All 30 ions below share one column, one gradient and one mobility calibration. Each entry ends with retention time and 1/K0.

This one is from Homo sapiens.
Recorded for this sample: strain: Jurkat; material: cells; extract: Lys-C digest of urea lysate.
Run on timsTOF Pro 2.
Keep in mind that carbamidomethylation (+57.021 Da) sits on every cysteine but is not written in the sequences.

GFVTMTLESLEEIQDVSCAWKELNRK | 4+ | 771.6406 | 51.8 min | 0.956
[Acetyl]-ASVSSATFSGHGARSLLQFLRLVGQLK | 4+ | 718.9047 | 49.2 min | 0.963
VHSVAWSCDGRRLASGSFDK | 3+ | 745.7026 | 24.6 min | 0.984
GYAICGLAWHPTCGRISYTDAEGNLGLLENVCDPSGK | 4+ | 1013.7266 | 41.1 min | 1.175
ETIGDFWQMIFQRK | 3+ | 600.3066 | 49.6 min | 0.856
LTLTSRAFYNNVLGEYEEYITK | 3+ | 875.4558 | 44.8 min | 0.993
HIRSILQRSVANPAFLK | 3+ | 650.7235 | 28.2 min | 0.925
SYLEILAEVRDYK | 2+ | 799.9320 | 40.4 min | 1.109
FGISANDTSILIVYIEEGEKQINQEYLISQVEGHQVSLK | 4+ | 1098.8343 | 54.3 min | 1.246
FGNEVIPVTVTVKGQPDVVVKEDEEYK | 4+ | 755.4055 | 33.9 min | 1.039
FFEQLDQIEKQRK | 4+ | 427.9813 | 29.3 min | 0.714
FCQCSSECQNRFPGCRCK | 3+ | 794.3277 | 18.5 min | 0.932
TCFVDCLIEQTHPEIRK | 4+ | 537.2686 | 34.6 min | 0.790
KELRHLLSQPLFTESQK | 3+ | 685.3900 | 27.4 min | 0.886
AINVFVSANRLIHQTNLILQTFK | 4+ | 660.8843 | 50.7 min | 0.880
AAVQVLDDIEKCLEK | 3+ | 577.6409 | 40.8 min | 0.831
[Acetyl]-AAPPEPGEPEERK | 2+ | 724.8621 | 20.1 min | 0.980
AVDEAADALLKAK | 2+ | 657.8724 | 27.9 min | 1.025
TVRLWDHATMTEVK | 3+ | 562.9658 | 27.1 min | 0.887
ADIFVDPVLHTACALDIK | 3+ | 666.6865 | 42.0 min | 0.928
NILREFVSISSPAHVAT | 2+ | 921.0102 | 37.9 min | 1.141
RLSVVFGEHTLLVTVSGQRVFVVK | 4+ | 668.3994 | 39.1 min | 0.962
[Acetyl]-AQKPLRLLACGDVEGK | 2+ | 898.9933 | 30.7 min | 1.127
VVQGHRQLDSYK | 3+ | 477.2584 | 15.0 min | 0.775
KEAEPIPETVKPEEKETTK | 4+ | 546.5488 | 18.5 min | 0.883
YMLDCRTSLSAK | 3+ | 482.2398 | 24.6 min | 0.808
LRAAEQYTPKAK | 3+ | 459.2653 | 16.0 min | 0.786
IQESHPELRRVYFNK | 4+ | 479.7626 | 22.1 min | 0.816
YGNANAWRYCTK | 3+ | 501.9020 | 22.0 min | 0.792
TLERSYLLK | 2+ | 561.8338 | 24.2 min | 0.922